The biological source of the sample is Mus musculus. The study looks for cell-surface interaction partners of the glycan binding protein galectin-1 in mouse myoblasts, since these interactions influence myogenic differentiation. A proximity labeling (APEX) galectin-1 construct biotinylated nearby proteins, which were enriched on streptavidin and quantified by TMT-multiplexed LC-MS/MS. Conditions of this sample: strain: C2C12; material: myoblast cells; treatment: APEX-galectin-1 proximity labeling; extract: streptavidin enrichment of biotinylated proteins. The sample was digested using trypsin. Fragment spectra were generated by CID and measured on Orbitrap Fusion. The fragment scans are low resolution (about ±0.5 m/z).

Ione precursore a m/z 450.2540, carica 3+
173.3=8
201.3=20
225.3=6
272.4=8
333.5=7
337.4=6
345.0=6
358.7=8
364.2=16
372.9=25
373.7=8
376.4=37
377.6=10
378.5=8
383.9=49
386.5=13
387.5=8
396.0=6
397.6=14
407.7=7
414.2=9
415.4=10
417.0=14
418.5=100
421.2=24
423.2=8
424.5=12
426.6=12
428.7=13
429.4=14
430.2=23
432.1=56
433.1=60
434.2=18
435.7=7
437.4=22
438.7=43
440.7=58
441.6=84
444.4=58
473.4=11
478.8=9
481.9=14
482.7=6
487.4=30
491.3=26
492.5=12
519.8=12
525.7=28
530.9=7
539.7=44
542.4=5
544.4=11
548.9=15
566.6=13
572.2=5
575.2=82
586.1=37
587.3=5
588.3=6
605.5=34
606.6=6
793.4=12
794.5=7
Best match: AEADK(tmt)NDK(tmt), confident
PTMs: a TMT 6/10/11-plex tag on K5 and a TMT 6/10/11-plex tag on K8; Mass error: +0.1 ppm; Backbone bonds with an ion: 6 of 7; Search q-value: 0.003
What each peak is: 575.2 [y(6)^2] | 444.4 [p-H2O^3] | 383.9 [y(6)^3] | 539.7 [y(5)^2] | 376.4 [y(1)] | 605.5 [y(3)] | 487.4 [b(7)^2] | 491.3 [y(2)] | 372.9 [b(5)^2] | 201.3 [b(2)] | 481.9 [y(4)^2] | 377.6 [y(1) 13C] | 272.4 [b(3)] | 173.3 [a(2)] | 606.6 [y(3) 13C]